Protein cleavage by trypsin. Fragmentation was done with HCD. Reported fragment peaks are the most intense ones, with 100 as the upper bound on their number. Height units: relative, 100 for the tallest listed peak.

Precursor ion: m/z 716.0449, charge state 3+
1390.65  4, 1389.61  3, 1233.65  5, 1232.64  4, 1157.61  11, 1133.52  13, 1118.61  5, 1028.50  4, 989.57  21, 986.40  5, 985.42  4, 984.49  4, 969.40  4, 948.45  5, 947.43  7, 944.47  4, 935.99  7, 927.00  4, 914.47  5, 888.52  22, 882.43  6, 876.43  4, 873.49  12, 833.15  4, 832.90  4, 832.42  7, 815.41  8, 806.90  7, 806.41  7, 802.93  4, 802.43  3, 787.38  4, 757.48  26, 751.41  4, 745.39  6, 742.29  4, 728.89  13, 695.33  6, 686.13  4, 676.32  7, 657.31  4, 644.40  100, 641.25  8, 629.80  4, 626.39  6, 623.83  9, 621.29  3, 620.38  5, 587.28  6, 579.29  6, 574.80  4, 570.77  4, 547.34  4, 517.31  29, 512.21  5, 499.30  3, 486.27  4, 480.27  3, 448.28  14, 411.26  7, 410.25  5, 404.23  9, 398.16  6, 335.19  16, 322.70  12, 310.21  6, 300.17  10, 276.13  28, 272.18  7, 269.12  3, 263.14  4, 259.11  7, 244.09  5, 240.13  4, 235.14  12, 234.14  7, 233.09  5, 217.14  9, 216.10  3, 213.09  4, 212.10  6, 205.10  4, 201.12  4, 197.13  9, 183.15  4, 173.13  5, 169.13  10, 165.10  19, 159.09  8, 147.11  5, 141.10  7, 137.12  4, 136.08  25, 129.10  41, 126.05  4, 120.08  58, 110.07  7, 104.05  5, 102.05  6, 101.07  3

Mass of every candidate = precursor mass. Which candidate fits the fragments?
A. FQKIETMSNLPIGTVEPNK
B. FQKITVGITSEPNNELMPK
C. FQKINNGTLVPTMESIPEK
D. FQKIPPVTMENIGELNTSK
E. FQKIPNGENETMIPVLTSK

Answer: E, FQKIPNGENETMIPVLTSK. The number of matched b and y ions is 6 for A, 6 for B, 8 for C, 8 for D and 21 for E.

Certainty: 0.99
Identified fragments: 147.11 (y1 +K); 234.14 (y2 +S); 335.19 (y3 +T); 448.28 (y4 +L); 547.34 (y5 +V); 644.40 (y6 +P); 322.70 (y6 2+); 757.48 (y7 +I); 888.52 (y8 +M); 989.57 (y9 +T); 1118.61 (y10 +E); 1232.64 (y11 +N); 815.41 (y15 2+); 935.99 (y17 2+ +KI); 276.13 (b2 +FQ); 404.23 (b3 +K); 517.31 (b4 +I); 914.47 (b8); 1028.50 (b9 +N); 629.80 (b11 2+ +ET); 695.33 (b12 2+ +M); 129.10 (y1-H2O); 626.39 (y6-H2O); 806.41 (y15-H2O 2+); 806.90 (y15-NH3 2+); 927.00 (y17-H2O 2+); 259.11 (b2-NH3); 499.30 (b4-H2O); 570.77 (b10-NH3 2+); 621.29 (b11-NH3 2+); 169.13 (internal PV-CO); 197.13 (internal PV); 205.10 (internal TM-CO); 212.10 (internal PN); 216.10 (internal EN-CO); 233.09 (internal TM); 244.09 (internal EN); 269.12 (internal PNG); 310.21 (internal IPV); 398.16 (internal PNGE); 411.26 (internal PVLT); 512.21 (internal PNGEN); 641.25 (internal PNGENE); 101.07 (Imm-Q); 102.05 (Imm-E); 104.05 (Imm-M); 120.08 (Imm-F)